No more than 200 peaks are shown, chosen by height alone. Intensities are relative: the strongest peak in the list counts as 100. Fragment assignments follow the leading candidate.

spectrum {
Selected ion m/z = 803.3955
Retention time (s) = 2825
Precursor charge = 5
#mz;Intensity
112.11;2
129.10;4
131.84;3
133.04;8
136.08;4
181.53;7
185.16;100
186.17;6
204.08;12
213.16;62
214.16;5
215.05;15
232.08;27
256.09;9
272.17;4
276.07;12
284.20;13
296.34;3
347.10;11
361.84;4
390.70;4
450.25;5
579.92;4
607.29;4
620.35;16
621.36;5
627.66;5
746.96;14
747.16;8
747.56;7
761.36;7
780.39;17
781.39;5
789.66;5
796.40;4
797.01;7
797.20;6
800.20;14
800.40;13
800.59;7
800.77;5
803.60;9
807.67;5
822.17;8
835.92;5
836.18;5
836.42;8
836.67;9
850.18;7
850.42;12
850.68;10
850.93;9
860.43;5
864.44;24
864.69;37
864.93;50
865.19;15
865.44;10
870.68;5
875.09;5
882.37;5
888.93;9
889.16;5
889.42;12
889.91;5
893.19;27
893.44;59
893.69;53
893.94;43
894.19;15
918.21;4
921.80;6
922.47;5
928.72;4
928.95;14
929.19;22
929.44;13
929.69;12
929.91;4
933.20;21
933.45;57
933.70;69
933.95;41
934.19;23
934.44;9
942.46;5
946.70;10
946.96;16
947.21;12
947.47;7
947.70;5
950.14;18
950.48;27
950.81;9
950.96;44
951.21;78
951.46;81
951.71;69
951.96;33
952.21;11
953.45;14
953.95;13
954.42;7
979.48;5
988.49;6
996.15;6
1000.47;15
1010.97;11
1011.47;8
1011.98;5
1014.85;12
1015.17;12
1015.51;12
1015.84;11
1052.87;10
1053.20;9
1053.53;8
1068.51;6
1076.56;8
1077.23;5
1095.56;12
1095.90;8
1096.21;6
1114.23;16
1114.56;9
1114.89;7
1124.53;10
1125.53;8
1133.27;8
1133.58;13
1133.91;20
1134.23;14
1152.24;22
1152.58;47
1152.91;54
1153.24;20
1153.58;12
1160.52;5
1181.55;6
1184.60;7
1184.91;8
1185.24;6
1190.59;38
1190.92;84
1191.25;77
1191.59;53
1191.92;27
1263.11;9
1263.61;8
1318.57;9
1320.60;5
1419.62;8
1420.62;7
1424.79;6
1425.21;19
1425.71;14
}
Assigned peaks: [(133.04, "imm C(cam)"), (136.08, "imm Y"), (185.16, "a2"), (186.17, "a2 13C"), (213.16, "b2"), (214.16, "b2 13C"), (284.20, "b3"), (347.10, "int AC(cam)D"), (390.70, "y6^2+"), (450.25, "y3"), (620.35, "y5"), (621.36, "y5 13C"), (780.39, "y6"), (781.39, "y6 13C"), (875.09, "y22^3+"), (950.14, "y24^3+"), (950.48, "y24^3+ 13C"), (950.81, "y24^3+ 13C2"), (953.45, "y16^2+"), (953.95, "y16^2+ 13C"), (988.49, "b20-NH3^2+"), (1000.47, "y8"), (1010.97, "y17^2+"), (1011.47, "y17^2+ 13C"), (1014.85, "y26^3+"), (1114.23, "y30^3+"), (1114.56, "y30^3+ 13C"), (1114.89, "y30^3+ 13C2"), (1124.53, "y19^2+"), (1152.24, "y32^3+"), (1152.58, "y32^3+ 13C"), (1152.91, "y32^3+ 13C2"), (1153.24, "y32^3+ 13C3"), (1160.52, "y9"), (1190.59, "y33^3+"), (1190.92, "y33^3+ 13C"), (1191.25, "y33^3+ 13C2"), (1191.59, "y33^3+ 13C3"), (1318.57, "y11"), (1419.62, "y12"), (1420.62, "y12 13C")]
Candidates, best first: {"VIAC(cam)DGGGGALGHPKVYINLDKETKTGTC(cam)GYC(cam)GLQFR": "99%"}
Modifications: carbamidomethylation on C4, carbamidomethylation on C29 and carbamidomethylation on C32
Theoretical neutral mass: 4011.9394 Da
Precursor error: +0.4 ppm
Bonds covered: 18 of 36
Protein: NADH dehydrogenase [ubiquinone] iron-sulfur protein 6, mitochondrial (NDUFS6, O75380)
Species: Homo sapiens
Order taken from the database: V1-I2, G8-L11, G12-H13, P14-K15, V16-I18, N19-L20, K22-K25, G27-T28, G30-Y31, G33-L34, Q35-R37

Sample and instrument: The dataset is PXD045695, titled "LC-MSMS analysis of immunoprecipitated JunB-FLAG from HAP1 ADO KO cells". Species: Homo sapiens. Flag-Trap immunoprecipitation of JUNB-FLAG, on-bead reduction (DTT), alkylation (chloroacetamide), overnight Arg-C digestion, C18 desalting; nanoLC (Ultimate 3000, EASY-spray) coupled to Orbitrap Eclipse, label-free DDA. Conditions of this sample: strain: HAP1; material: cells; genotype: ADO knockout, transfected with JUNB-FLAG plasmid; health: chronic myelogenous leukemia derived cell line; treatment: non-targeting control siRNA; dose: 25 nM siRNA; medium: IMDM; extract: JUNB-FLAG immunoprecipitation (Flag-Trap), Arg-C digest. Note that the data were acquired on Orbitrap Eclipse with HCD fragmentation.